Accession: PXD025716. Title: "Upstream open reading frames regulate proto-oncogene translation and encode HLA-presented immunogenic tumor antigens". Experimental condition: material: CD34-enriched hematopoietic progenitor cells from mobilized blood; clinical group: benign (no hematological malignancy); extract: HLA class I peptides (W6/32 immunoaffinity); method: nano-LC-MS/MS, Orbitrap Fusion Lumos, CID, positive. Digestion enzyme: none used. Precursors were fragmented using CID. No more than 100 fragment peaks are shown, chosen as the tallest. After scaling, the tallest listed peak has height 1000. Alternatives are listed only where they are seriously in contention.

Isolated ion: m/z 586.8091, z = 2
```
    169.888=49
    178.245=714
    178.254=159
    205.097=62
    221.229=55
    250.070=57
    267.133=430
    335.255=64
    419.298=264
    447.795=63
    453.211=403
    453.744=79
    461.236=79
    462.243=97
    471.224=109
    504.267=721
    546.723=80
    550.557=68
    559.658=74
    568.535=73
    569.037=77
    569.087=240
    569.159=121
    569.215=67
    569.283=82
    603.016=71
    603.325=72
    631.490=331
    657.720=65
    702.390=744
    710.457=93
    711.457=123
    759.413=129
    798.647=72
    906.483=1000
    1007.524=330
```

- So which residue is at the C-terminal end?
  That is phenylalanine (F).

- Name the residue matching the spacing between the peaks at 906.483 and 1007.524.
  The two peaks differ by 101.041; this matches threonine (T), residue mass 101.048.

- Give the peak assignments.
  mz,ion
205.097,internal-GF
267.133,y2
453.211,y4-H2O
453.744,b8 2+
471.224,y4
504.267,b9 2+
603.325,b5
702.390,b6
759.413,b7
906.483,b8
1007.524,b9

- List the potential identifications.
  RIFDAVGFTF (prob. 98%)

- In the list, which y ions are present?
  y2 and y4.

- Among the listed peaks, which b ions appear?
  b5, b6, b7, b8 and b9.